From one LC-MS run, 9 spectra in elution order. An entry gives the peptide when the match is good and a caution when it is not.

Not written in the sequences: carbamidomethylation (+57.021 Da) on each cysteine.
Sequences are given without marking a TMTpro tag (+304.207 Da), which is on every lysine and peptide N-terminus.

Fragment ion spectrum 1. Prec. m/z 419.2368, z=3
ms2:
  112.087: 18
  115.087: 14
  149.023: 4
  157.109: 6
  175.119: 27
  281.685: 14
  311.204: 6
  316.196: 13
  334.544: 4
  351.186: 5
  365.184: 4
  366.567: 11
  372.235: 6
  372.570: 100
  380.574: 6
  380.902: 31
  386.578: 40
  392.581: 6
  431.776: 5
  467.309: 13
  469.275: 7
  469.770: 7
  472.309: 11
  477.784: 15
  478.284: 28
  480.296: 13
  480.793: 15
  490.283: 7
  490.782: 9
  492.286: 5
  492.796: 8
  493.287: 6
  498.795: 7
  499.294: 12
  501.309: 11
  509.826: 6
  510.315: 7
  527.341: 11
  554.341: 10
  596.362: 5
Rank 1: TRS[Phospho]PVRR (prob. 0.35)
Precursor neutral mass: 1254.689 Da
Peaks accounted for:
mz,ion
175.119,y1
527.341,y4
281.685,b2^2
365.184,b3^2
157.109,y1-H2O
510.315,y4-NH3
596.362,y5-H3PO4
316.196,b3-H3PO4^2
386.578,precursor-H3PO4^3
112.087,Imm-R-NH3

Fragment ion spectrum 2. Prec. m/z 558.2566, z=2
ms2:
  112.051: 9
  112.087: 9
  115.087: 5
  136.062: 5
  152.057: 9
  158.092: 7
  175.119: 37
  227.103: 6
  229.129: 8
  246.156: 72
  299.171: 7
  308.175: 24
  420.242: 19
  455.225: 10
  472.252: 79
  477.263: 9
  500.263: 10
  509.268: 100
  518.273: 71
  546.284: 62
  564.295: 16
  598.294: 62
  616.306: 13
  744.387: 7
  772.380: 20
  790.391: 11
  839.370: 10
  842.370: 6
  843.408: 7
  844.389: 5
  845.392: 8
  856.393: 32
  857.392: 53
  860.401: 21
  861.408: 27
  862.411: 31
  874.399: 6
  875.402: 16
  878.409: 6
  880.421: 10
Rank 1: DGS[Phospho]PEAR (prob. 0.85)
Organism: Homo sapiens | Precursor neutral mass: 1114.499 Da
Peaks accounted for:
mz,ion
175.119,y1
246.156,y2
472.252,y4
420.242,b1
477.263,b2
158.092,y1-NH3
229.129,y2-NH3
455.225,y4-NH3
598.294,y6-H3PO4
546.284,b3-H3PO4
772.380,b5-H3PO4
509.268,precursor-H3PO4^2
227.103,int. PE
112.087,Imm-R-NH3

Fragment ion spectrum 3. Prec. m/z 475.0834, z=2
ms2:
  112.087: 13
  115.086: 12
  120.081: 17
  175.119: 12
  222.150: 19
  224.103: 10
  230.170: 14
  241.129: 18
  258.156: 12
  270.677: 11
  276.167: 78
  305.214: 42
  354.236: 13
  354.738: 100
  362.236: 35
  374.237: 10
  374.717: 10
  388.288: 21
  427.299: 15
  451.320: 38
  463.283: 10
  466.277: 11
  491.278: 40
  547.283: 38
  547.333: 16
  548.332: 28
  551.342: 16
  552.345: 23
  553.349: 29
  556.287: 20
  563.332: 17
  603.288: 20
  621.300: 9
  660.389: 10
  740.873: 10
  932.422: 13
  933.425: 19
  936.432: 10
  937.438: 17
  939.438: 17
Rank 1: unidentified
Precursor neutral mass: 948.152 Da

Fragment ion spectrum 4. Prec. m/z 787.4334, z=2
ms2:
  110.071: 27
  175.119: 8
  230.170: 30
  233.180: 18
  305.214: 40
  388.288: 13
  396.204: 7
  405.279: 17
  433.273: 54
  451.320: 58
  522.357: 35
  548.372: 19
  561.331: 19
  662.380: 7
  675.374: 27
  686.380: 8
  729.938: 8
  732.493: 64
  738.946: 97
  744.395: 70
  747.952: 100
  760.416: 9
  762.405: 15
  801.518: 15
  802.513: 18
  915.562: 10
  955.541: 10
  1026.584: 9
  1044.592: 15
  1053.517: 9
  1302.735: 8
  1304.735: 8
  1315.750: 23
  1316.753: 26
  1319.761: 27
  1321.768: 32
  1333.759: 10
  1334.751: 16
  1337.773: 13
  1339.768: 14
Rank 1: QQNS[Phospho]PLAK (prob. 0.90)
Organism: Homo sapiens | Precursor neutral mass: 1572.852 Da
Peaks accounted for:
mz,ion
451.320,y1
522.357,y2
732.493,y4
433.273,b1
561.331,b2
675.374,b3
801.518,y5-H3PO4
915.562,y6-H3PO4
744.395,b4-H3PO4
405.279,a1
305.214,whole tag

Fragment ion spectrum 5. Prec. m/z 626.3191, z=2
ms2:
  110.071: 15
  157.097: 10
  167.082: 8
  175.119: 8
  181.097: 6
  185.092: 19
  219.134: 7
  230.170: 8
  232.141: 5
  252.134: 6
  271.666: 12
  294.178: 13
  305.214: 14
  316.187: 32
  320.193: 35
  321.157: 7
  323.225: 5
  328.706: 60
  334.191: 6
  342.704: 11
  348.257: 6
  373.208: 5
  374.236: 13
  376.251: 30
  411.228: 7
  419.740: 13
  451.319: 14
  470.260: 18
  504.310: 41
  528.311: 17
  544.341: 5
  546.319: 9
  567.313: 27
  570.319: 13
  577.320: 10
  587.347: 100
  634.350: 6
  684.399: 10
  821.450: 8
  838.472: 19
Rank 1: unknown
Precursor neutral mass: 1250.624 Da

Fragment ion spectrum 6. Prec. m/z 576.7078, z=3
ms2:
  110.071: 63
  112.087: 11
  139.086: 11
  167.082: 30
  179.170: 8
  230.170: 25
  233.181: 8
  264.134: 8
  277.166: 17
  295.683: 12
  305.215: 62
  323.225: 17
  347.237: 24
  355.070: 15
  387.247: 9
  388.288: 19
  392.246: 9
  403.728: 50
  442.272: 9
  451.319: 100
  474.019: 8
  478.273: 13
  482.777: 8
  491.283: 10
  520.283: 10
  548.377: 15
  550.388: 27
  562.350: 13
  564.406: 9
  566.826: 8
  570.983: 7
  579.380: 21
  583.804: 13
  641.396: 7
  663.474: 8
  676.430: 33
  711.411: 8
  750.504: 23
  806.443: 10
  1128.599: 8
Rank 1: no peptide assigned
Precursor neutral mass: 1727.102 Da

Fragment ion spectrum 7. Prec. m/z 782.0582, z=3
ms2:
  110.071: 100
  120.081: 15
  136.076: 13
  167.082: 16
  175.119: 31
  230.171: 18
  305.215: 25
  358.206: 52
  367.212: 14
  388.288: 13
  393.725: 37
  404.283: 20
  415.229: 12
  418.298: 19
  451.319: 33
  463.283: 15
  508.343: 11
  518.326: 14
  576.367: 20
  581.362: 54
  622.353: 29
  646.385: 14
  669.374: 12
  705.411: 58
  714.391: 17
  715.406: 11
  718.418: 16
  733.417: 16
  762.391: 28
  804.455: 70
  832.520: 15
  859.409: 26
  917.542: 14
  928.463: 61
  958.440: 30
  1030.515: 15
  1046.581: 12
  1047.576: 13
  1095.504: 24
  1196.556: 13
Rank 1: no reliable match
Precursor neutral mass: 2343.153 Da

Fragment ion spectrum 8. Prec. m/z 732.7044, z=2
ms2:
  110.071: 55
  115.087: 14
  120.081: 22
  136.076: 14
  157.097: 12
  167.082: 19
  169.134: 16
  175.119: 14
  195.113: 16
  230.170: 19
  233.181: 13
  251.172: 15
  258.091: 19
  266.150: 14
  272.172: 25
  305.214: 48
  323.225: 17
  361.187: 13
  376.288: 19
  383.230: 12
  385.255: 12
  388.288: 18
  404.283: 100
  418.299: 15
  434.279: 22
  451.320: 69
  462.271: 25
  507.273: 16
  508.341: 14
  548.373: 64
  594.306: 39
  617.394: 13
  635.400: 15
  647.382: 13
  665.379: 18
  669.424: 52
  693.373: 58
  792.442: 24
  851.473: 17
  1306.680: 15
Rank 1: none found
Precursor neutral mass: 1463.394 Da

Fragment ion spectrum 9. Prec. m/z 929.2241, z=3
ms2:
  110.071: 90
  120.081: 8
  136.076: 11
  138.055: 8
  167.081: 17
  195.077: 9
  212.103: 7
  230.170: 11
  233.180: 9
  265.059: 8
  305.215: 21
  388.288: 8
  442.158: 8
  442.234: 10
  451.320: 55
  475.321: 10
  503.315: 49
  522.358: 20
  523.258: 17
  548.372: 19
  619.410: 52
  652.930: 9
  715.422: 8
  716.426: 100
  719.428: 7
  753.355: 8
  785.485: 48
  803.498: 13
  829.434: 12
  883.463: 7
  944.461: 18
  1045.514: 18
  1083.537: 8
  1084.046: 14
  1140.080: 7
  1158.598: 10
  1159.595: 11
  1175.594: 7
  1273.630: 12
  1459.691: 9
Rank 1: unidentified
Precursor neutral mass: 2784.650 Da

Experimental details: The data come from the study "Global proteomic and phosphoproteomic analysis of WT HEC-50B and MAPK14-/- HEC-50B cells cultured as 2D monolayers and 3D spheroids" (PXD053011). This one is from Homo sapiens. Sample conditions: strain: HEC-50B; material: cells; time: 12 days culture; extract: phosphopeptides (Fe-NTA enrichment); mixed conditions: wild type and MAPK14 knockout, 2D monolayer and 3D spheroid; fraction: 1. Protease: trypsin. Fragment spectra were generated by HCD and measured on Orbitrap Exploris 480.